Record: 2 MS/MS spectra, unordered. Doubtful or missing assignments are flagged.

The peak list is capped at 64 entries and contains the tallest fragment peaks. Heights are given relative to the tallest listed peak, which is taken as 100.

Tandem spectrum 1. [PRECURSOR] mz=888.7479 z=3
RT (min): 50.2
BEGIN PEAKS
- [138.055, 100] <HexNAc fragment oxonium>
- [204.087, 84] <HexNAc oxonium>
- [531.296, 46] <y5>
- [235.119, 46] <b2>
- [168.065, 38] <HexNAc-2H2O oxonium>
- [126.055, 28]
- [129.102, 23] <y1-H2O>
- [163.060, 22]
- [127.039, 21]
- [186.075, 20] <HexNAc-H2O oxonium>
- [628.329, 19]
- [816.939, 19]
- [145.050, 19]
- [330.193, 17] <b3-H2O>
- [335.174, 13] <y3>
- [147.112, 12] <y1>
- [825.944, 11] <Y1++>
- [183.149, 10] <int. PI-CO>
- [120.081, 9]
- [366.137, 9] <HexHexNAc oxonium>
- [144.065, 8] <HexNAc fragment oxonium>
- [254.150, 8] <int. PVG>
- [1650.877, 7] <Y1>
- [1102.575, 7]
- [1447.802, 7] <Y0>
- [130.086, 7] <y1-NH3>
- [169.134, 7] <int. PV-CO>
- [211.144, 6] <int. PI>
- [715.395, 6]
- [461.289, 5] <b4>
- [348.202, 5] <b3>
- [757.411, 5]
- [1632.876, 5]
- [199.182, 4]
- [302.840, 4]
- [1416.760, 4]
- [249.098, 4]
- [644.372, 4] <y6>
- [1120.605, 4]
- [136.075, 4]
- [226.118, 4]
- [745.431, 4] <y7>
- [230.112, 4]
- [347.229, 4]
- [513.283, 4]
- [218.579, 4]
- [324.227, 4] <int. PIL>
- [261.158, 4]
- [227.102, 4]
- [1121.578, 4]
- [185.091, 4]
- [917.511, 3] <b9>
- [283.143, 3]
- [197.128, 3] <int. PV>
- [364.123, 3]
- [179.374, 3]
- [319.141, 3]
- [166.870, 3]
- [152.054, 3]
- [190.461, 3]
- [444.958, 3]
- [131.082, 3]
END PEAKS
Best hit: HPILGN[Glycan:HexNAc2Hex5]ATLPVGMK (confidence 0.90)
Precursor neutral mass: 2663.222 Da

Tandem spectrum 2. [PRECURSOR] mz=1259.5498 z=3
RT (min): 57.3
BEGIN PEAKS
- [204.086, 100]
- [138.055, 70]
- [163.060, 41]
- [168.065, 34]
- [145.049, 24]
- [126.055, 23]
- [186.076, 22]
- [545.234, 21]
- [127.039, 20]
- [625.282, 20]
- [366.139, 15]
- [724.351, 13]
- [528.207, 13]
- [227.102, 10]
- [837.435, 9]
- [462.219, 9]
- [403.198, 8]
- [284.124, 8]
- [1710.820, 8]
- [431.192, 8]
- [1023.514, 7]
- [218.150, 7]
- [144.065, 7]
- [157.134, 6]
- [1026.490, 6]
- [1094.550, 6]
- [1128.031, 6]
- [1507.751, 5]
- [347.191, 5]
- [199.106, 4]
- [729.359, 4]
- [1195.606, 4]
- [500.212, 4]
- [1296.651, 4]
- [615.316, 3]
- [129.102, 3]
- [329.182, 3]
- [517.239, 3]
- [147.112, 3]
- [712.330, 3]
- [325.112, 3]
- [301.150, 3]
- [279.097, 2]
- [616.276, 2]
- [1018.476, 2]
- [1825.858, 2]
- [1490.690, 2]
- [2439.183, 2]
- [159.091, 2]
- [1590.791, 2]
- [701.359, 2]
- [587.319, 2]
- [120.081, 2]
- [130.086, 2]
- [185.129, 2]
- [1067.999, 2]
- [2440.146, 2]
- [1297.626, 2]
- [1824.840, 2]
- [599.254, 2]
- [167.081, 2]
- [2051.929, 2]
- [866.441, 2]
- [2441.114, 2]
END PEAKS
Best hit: unknown
Precursor neutral mass: 3775.628 Da

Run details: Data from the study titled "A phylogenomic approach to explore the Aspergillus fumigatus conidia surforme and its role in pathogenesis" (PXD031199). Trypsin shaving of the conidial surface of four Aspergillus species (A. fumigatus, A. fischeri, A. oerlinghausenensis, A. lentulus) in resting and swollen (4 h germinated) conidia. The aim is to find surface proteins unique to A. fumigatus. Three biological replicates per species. Sample conditions: material: conidial surface peptides (trypsin shaving); medium: potato dextrose agar. Protease used: trypsin. The experiment used Q Exactive HF as its mass spectrometer.